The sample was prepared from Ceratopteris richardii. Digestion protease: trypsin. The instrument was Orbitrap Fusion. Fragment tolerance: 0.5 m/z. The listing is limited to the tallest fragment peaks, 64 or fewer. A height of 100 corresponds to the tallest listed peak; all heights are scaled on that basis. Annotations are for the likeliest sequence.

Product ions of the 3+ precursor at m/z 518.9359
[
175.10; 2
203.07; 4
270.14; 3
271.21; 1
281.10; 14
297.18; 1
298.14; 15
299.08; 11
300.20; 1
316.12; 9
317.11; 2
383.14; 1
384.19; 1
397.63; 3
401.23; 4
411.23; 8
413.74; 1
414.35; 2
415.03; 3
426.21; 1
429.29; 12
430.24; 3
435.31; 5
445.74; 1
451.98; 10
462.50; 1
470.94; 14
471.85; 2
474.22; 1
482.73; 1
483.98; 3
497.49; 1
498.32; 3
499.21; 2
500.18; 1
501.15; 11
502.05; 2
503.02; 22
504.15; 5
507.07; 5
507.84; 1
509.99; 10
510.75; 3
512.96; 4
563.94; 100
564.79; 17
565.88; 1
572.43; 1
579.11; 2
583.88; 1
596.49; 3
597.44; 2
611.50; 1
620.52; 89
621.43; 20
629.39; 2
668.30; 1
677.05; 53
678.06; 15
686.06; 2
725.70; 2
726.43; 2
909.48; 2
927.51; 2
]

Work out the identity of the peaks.
435.31 = y6 2+, 470.94 = y7 2+ +A, 563.94 = y9 2+ +SV, 620.52 = y10 2+ +I, 677.05 = y11 2+ +L, 451.98 = y11 3+, 203.07 = b2 +DS, 316.12 = b3 +L, 429.29 = b4 +I, 270.14 = y2-H2O, 298.14 = b3-H2O, 411.23 = b4-H2O, 498.32 = b5-H2O, 401.23 = a4, 430.24 = b4 iso1

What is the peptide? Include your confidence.
1. DSLISVAEEHWLR (near certain, 99%)

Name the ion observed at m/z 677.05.
m/z 677.05 is assigned as y11 2+, that is, the last 11 residues (LISVAEEHWLR), charge 2+.

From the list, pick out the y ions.
y6, y7, y9, y10 and y11.

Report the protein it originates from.
S1 motif domain-containing protein (KP509_32G044800, A0A8T2QUX6), residues 60 to 72.